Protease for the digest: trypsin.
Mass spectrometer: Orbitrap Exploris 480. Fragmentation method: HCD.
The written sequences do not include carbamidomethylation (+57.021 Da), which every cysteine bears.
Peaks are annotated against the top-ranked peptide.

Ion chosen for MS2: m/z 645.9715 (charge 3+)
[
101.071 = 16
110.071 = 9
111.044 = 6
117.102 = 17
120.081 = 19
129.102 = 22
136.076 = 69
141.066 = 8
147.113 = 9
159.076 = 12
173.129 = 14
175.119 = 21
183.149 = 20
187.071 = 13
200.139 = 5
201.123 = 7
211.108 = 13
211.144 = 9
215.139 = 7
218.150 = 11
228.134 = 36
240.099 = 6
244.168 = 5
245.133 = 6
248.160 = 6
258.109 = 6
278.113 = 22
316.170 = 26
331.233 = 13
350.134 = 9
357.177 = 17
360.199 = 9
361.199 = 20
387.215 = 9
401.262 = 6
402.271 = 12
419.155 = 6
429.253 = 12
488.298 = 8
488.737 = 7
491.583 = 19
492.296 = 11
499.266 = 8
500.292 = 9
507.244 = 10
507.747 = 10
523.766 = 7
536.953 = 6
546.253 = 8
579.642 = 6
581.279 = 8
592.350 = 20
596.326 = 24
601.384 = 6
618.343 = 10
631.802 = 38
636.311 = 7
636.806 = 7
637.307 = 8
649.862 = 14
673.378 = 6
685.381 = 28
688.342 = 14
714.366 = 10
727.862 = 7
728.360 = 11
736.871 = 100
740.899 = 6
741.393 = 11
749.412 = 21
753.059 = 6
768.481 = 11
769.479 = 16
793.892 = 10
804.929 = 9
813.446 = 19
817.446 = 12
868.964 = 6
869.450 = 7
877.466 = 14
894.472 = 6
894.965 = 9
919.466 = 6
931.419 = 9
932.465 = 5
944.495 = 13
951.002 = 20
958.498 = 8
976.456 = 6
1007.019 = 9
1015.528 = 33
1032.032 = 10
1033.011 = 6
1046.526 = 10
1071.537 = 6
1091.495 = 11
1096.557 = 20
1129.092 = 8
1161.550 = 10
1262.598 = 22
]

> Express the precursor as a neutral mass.
Using (m/z − 1.00728) × 3, the mass is 1934.893 Da.

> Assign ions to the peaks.
175.119 y1 +R, 488.298 y4 +GKQ, 601.384 y5 +L, 817.446 y7 +SE, 1046.526 y9 +ND, 523.766 y9 2+, 1161.550 y10 +D, 581.279 y10 2+, 1262.598 y11 +T, 631.802 y11 2+, 688.342 y12 2+ +I, 736.871 y13 2+ +P, 793.892 y14 2+ +N, 187.071 b2 +GE, 350.134 b3 +Y, 727.862 y13-H2O 2+, 728.360 y13-NH3 2+, 159.076 a2, 101.071 immonium Q, 136.076 immonium Y

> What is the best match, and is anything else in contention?
GEYNPITDNDSELGKQR (98%)

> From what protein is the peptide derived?
OmpA-like domain-containing protein (DWX27_17650, A0AAQ0LKJ0, Bacteroides intestinalis), residues 251 to 267 (shared; other genes: 3).

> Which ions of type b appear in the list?
b2 and b3.

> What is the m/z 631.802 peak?
m/z 631.802 is labelled y11 2+, which refers to the last 11 residues (TDNDSELGKQR), charge 2+.